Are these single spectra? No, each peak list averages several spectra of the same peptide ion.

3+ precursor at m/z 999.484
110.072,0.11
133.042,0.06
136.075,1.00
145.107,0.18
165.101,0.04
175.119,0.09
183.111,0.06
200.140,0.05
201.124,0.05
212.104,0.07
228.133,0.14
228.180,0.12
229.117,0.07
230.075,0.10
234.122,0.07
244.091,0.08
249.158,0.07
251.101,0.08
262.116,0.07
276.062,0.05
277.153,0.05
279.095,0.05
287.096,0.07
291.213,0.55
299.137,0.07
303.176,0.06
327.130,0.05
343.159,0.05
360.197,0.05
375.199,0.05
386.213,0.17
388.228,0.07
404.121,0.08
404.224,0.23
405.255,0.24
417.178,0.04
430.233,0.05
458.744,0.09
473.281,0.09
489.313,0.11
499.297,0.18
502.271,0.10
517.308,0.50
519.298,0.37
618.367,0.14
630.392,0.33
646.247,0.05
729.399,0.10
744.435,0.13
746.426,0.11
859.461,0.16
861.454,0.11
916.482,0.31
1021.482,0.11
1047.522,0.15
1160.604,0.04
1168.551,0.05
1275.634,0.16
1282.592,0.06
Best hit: (itraq4)-SATLINDGMLDYYLNFC(cam)DQVNNK(itraq4)
Assignment confidence: 0.99
Formula: C125[13C]6H202N32[15N]2O42S2
Calculated mass: 2995.4299 Da
Share of listed intensity explained: 89%
Cleavages seen: 19 of 22
Order not shown by the fragments: S1-A2, Y12-L14
Fragment ions:
- 291.213: y1+
- 405.255: y2+
- 519.298: y3+
- 618.367: y4+
- 746.426: y5+
- 861.454: y6+
- 1021.482: y7+
- 1168.551: y8+
- 1282.592: y9+
- 303.176: b2+
- 404.224: b3+
- 517.308: b4+
- 630.392: b5+
- 744.435: b6+
- 859.461: b7+
- 916.482: b8+
- 1047.522: b9+
- 1160.604: b10+
- 1275.634: b11+
- 388.228: y2-NH3+
- 502.271: y3-NH3+
- 729.399: y5-NH3+
- 386.213: b3-H2O+
- 499.297: b4-H2O+
- 489.313: a4+
- 200.140: int IN-CO
- 201.124: int LD-CO
- 228.133: int IN
- 229.117: int LD
- 230.075: int ND
- 234.122: int NF-CO
- 244.091: int DQ
- 249.158: int YL-CO
- 251.101: int DY-CO
- 262.116: int NF
- 276.062: int C(cam)D
- 277.153: int YL
- 279.095: int DY
- 287.096: int NDG
- 299.137: int YY-CO
- 327.130: int YY
- 343.159: int IND
- 375.199: int LNF
- 404.121: int C(cam)DQ
- 417.178: int DGML
- 133.042: imm C(cam)
- 136.075: imm Y
- 145.107: whole tag

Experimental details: The sample was obtained from Plasmodium falciparum. Fragmented using HCD.